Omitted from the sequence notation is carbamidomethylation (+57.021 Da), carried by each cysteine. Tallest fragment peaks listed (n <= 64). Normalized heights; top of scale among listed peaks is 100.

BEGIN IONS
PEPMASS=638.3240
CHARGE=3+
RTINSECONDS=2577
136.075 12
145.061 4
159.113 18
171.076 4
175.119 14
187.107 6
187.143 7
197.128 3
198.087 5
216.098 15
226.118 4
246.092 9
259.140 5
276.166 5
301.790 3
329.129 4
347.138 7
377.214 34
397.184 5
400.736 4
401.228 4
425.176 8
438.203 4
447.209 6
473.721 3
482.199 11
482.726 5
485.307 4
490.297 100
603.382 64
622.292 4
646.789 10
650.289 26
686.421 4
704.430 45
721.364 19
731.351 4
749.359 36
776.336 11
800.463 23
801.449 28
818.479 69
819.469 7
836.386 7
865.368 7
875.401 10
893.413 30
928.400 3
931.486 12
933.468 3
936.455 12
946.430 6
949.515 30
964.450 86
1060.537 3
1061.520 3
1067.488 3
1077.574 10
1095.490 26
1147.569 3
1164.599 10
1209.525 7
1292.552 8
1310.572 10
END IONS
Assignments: 175.12 y(1) +R, 276.17 y(2) +T, 377.21 y(3) +T, 490.30 y(4) +I, 603.38 y(5) +I, 704.43 y(6) +T, 818.48 y(7) +N, 949.52 y(8) +M, 1077.57 y(10) +GA, 1164.60 y(11) +S, 425.18 b(4), 482.20 b(5) +G, 650.29 b(7) +PA, 749.36 b(8) +V, 836.39 b(9) +S, 893.41 b(10) +G, 447.21 b(10)++, 964.45 b(11) +A, 482.73 b(11)++, 1095.49 b(12) +M, 1209.53 b(13) +N, 1310.57 b(14) +T, 259.14 y(2)-NH3, 686.42 y(6)-H2O, 800.46 y(7)-H2O, 801.45 y(7)-NH3, 400.74 y(7)-H2O++, 401.23 y(7)-NH3++, 1060.54 y(10)-NH3, 1147.57 y(11)-NH3, 731.35 b(8)-H2O, 875.40 b(10)-H2O, 438.20 b(10)-H2O++, 946.43 b(11)-H2O, 473.72 b(11)-H2O++, 1292.55 b(14)-H2O, 646.79 b(14)-H2O++, 397.18 a(4), 622.29 a(7), 721.36 a(8), 936.46 a(11), 1067.49 a(12), 145.06 internal SG, 159.11 internal VS-CO, 187.11 internal VS, 198.09 internal NT-H2O, 216.10 internal NT, 226.12 internal GPA, 246.09 internal MN, 329.13 internal MNT-H2O, 347.14 internal MNT
Match: TADHGPAVSGAMNTIITTR [confident]
Molecular formula: C79H133N25O28S | Calculated monoisotopic mass: 1911.9473 Da | Intensity explained: 92% | Backbone bonds with an ion: 14 of 18 | Protein: ATP citrate synthase (acl1, A0A8S8ZNB4) | Position in protein: 457-475 | Neutral mass: 1911.950 Da | Termini: one end was not made by the enzyme

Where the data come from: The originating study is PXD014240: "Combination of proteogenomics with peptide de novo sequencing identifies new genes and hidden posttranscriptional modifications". Species: Sordaria macrospora. The sample: strain: R19027 (wild type); genotype: wild type; genome: PRJNA391581; material: mycelium; time: 7 days; medium: BMM liquid medium; method: trypsin digestion, pH 8. Enzyme: trypsin.